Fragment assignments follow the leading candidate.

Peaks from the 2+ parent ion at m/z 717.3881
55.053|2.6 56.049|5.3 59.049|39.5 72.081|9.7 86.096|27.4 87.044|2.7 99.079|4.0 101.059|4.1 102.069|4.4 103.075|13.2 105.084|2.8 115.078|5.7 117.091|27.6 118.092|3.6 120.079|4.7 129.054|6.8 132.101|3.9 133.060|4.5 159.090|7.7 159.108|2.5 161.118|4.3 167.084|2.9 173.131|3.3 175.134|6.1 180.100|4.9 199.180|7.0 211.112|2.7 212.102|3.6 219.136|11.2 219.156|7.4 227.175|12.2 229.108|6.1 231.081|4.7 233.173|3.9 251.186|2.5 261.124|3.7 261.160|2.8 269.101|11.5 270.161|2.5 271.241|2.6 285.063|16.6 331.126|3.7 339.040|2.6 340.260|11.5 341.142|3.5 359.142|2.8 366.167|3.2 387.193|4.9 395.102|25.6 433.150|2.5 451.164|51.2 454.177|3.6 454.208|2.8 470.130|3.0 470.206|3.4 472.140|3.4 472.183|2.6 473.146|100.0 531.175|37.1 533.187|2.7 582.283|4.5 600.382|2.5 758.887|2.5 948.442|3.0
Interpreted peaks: -
Hits: no confident match
Neutral mass: 1432.762 Da

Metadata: Proteolytic enzyme: trypsin. Data acquired on 6550 iFunnel Q-TOF LC/MS.